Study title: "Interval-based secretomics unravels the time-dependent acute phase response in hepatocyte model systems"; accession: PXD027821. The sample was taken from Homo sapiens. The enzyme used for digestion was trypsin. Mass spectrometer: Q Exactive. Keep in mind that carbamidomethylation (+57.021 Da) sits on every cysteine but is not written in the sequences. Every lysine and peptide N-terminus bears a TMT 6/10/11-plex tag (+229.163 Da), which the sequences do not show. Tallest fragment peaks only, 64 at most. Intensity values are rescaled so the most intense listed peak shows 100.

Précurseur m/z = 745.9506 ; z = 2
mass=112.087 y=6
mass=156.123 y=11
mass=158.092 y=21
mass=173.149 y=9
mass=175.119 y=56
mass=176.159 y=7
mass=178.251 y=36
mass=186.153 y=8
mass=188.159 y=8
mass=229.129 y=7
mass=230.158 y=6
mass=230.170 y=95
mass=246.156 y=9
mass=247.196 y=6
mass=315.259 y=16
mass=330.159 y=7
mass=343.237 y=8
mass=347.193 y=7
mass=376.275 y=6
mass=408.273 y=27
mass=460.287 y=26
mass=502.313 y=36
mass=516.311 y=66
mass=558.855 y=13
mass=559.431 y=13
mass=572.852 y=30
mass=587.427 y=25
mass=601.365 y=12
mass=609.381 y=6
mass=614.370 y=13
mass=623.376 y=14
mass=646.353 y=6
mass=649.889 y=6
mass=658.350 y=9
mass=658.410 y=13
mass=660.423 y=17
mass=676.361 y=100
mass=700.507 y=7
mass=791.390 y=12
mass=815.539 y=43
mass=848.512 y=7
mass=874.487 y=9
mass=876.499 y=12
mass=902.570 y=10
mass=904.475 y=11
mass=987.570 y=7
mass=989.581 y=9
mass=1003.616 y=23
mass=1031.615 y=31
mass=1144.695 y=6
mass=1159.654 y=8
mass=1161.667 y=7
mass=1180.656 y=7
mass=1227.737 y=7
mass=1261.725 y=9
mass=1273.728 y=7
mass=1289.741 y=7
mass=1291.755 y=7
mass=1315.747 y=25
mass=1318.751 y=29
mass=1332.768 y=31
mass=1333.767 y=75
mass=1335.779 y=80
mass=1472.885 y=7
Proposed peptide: KLDSELTAR - 0.99
Modified residues: only the fixed ones
Chemical formula: C59[13C]8H117N15[15N]2O20
Theoretical neutral mass: 1489.8870 Da
Matched intensity: 51%
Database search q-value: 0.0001
Source protein: Protein diaphanous homolog 1 (DIAPH1, O60610)
Residues: 487-495
Protein's organism: Homo sapiens
Stretches of unproven order: none
Annotation: R-NH3 immonium 112.087, y(1)-NH3 158.092, y(1) 175.119, y(2)-NH3 229.129, intact tag 230.170, y(2) 246.156, y(4) 460.287, b(5)²⁺ 516.311, a(1) 559.431, b(6)²⁺ 572.852, b(1) 587.427, b(7)-H2O²⁺ 614.370, b(7)²⁺ 623.376, b(8)-H2O²⁺ 649.889, y(6)-H2O 658.350, y(6) 676.361, b(2) 700.507, y(7) 791.390, b(3) 815.539, b(4) 902.570, y(8) 904.475, a(5) 1003.616, b(5) 1031.615, b(6) 1144.695, b(7)-H2O 1227.737